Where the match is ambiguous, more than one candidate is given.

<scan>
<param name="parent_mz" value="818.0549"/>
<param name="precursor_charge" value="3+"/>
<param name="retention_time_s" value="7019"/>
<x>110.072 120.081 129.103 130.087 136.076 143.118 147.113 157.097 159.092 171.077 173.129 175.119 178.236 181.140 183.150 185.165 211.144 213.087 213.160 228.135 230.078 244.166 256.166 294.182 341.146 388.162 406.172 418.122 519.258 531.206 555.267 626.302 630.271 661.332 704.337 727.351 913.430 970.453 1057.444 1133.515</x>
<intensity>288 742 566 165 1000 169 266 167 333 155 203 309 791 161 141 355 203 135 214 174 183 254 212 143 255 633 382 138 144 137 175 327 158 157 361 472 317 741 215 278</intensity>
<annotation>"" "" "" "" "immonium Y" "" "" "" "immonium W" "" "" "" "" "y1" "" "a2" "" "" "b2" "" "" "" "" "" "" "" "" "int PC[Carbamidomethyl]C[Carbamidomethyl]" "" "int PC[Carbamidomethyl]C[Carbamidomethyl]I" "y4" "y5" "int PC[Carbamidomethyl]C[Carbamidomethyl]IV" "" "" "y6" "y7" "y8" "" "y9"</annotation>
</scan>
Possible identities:
  LVTSPC[Carbamidomethyl]C[Carbamidomethyl]IVTSTYGWTANMER[Label:13C(6)] (fairly confident)
Modifications: carbamidomethylation on C6, carbamidomethylation on C7 and a heavy SILAC label on R21; Theoretical neutral mass: 2451.1328 Da; Matched intensity: 39%; Bonds covered: 8 of 20; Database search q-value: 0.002; From protein: Heat shock protein HSP 90-alpha (HSP90AA1, P07900); Protein positions: 592-612; Taxon: Homo sapiens; Observed mass: 2451.143 Da

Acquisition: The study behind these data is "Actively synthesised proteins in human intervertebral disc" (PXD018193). Sampled organism(s): Homo sapiens. Experimental condition: material: nucleus pulposus; clinical group: adolescent idiopathic scoliosis (young, non-degenerated); treatment: ex vivo explant culture with heavy arginine and lysine in hypoxia (1% oxygen); time: 7 days; medium: arginine- and lysine-free alpha-MEM with 10% dialysed FBS, Arg6 and Lys4. Proteolytic enzyme: trypsin. The measurements used Orbitrap Fusion Lumos as the mass spectrometer and HCD for fragmentation.